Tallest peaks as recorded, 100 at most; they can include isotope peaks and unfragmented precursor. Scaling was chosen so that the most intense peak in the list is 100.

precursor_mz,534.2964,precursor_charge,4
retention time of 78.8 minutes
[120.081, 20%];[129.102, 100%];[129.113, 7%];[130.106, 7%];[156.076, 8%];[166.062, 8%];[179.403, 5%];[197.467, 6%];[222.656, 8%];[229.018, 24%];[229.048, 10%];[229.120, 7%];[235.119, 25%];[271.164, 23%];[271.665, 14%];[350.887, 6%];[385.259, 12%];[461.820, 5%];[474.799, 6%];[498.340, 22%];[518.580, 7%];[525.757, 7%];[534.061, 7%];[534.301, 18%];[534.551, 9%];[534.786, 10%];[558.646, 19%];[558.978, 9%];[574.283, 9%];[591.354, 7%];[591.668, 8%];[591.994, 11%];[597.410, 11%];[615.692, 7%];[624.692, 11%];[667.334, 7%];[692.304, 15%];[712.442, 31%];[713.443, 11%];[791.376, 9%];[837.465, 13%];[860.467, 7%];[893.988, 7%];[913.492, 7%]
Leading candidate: PHIDNDVKLDFKDVLLRP
Estimated confidence: 0.99
Modifications: none | Precursor error: -0.8 ppm | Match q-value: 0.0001 | Taxon: Homo sapiens | Measured neutral mass: 2133.156 Da | Stretches of unproven order: P1-H2, D4-D6, K8-D10, F11-K12, L16-P18
Peaks accounted for:
120.081  imm(F)
129.113  imm(R)
235.119  b2
385.259  y3
498.340  y4
534.301  precursor^4
534.551  precursor^4 isotope
574.283  b10^2
597.410  y5
692.304  b6
712.442  y6
713.443  y6 isotope
791.376  b7
893.988  y15^2

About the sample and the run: Species: Homo sapiens. Sample conditions: material: frontal cortex; clinical group: Alzheimer's disease. The proteins had been digested by Lys-N. MS instrument: Orbitrap Eclipse | fragmentation: HCD.